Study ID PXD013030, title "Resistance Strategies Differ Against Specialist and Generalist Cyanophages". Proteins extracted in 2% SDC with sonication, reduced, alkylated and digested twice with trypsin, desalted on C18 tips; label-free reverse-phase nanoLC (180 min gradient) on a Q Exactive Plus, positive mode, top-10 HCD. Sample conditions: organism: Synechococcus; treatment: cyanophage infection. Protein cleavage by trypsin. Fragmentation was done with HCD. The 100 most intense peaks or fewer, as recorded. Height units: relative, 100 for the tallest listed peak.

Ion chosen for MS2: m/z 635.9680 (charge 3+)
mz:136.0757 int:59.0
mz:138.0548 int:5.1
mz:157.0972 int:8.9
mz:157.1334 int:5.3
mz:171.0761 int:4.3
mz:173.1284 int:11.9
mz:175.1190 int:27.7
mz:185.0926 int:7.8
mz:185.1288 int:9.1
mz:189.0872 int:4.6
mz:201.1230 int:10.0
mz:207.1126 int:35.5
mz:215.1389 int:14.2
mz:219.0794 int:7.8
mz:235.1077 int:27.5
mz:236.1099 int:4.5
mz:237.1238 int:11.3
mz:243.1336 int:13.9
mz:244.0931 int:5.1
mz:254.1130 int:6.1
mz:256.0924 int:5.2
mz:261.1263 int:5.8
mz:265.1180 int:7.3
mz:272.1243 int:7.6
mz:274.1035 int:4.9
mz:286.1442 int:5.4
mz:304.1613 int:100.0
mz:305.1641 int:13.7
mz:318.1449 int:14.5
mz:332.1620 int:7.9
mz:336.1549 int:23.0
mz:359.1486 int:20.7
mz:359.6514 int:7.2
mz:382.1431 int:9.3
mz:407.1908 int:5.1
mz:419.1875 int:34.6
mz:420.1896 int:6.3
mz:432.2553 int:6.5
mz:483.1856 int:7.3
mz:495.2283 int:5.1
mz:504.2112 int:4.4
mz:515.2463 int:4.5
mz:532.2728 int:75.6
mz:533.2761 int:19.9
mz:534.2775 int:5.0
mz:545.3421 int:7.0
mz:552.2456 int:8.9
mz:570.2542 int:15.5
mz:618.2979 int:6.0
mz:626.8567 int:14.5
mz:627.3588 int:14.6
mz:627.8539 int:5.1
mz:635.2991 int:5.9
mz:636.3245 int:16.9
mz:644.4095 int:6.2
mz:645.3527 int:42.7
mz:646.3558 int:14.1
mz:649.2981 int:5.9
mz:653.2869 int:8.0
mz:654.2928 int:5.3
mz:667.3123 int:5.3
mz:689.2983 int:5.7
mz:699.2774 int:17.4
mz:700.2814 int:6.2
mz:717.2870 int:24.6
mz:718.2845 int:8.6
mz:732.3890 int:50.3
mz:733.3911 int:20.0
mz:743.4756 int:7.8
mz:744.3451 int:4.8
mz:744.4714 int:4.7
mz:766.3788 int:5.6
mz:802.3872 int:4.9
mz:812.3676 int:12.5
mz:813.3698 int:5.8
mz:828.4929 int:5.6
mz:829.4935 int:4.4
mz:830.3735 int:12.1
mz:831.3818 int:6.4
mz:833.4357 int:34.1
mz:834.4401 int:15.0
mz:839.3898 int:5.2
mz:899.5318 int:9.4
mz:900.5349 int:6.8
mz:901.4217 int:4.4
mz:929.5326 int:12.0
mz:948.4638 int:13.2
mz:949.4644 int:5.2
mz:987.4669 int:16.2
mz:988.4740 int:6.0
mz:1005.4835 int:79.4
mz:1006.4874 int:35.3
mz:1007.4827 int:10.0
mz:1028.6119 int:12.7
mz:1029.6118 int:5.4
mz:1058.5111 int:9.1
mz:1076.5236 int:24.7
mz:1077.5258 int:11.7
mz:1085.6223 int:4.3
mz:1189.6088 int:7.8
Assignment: YATYAM(ox)LAGDTSILDER
How sure: secure
Lower-ranked matches: none in contention
Calculated mass: 1904.8826 Da
Matched intensity: 80%
Bonds covered: 14 of 16
Observed mass: 1904.882 Da
Fragment matches:
136.0757 → immonium Y
157.1334 → internal LA-28
171.0761 → internal TS-18
173.1284 → internal SI-28
175.1190 → y(1)
185.1288 → internal LA
189.0872 → internal TS
201.1230 → internal SI
207.1126 → a(2)
219.0794 → internal AM(ox)
235.1077 → b(2)
236.1099 → b(2) iso1
237.1238 → internal TY-28
244.0931 → internal AGD
256.0924 → internal GDT-18
261.1263 → internal M(ox)L
265.1180 → internal TY
274.1035 → internal GDT
304.1613 → y(2)
305.1641 → y(2) iso1
318.1449 → b(3)-18
332.1620 → internal AM(ox)L
336.1549 → b(3)
382.1431 → internal YAM(ox)
407.1908 → internal ATYA
419.1875 → y(3)
420.1896 → y(3) iso1
483.1856 → internal TYAM(ox)
495.2283 → internal YAM(ox)L
515.2463 → y(4)-17
532.2728 → y(4)
533.2761 → y(4) iso1
534.2775 → y(4) iso2
552.2456 → b(5)-18
570.2542 → b(5)
645.3527 → y(5)
646.3558 → y(5) iso1
653.2869 → b(6)-64
654.2928 → b(6)-64 iso1
689.2983 → a(6)
699.2774 → b(6)-18
700.2814 → b(6)-18 iso1
717.2870 → b(6)
718.2845 → b(6) iso1
732.3890 → y(6)
733.3911 → y(6) iso1
766.3788 → b(7)-64
802.3872 → a(7)
812.3676 → b(7)-18
813.3698 → b(7)-18 iso1
830.3735 → b(7)
831.3818 → b(7) iso1
833.4357 → y(7)
834.4401 → y(7) iso1
948.4638 → y(8)
949.4644 → y(8) iso1
987.4669 → y(9)-18
988.4740 → y(9)-18 iso1
1005.4835 → y(9)
1006.4874 → y(9) iso1
1007.4827 → y(9) iso2
1058.5111 → y(10)-18
1076.5236 → y(10)
1077.5258 → y(10) iso1
1189.6088 → y(11)